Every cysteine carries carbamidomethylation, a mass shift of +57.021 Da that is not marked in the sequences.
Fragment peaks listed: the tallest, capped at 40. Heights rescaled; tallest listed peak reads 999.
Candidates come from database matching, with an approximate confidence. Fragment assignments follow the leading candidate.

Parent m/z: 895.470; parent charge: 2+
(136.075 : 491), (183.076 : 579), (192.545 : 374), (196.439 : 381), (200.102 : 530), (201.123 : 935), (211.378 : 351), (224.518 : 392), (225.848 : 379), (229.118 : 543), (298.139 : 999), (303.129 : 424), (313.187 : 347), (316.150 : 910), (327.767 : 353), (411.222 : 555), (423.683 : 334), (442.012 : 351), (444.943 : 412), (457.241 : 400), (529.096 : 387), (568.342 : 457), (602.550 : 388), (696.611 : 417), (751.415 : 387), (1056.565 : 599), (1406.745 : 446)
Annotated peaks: 229.118 -> b2 | 316.150 -> b3 | 1056.565 -> b9 | 303.129 -> y3-18 | 298.139 -> b3-18 | 411.222 -> b4-18 | 201.123 -> a2 | 200.102 -> internal AQ | 313.187 -> internal LAQ | 136.075 -> imm Y
Top candidate: DLSLYTLLHQTLAQSS 0.60

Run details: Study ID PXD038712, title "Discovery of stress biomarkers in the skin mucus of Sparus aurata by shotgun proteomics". The sample originates from Sparus aurata. Proteins were digested with trypsin. Mass spectrometer: Q Exactive.